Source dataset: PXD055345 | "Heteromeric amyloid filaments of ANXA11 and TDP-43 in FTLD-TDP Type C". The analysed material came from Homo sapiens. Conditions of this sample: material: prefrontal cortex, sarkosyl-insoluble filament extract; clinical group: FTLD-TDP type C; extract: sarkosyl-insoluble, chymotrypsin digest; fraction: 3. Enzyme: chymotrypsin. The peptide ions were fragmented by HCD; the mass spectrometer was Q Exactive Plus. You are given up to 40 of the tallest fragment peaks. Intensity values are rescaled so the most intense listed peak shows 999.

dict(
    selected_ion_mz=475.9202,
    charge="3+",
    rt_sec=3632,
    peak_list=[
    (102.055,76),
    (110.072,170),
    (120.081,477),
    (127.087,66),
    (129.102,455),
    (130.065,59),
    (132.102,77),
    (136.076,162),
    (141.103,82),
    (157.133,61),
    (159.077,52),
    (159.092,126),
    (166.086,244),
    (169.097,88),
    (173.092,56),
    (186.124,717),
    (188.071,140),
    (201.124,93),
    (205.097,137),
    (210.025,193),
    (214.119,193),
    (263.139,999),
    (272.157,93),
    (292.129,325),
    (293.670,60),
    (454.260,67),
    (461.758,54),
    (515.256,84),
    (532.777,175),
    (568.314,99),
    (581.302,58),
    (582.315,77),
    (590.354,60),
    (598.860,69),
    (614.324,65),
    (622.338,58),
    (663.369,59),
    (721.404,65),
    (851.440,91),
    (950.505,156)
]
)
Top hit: NVTQHKNIEVPF - very likely, 90%
Mods: none
Theoretical neutral mass: 1424.7412 Da
Precursor error: -1.7 ppm
Matched intensity: 50%
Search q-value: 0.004
Source protein: Cytoplasmic aconitate hydratase (ACO1, P21399)
Location: 67-78
Organism: Homo sapiens
Precursor neutral mass: 1424.739 Da
Order taken from the database: N1-V2, T3-E9
Peak annotations: 102.055 = Imm-E, 110.072 = Imm-H, 120.081 = Imm-F, 166.086 = y1, 186.124 = a2, 201.124 = internal VT, 214.119 = b2, 263.139 = y2, 532.777 = b9^2, 582.315 = b10^2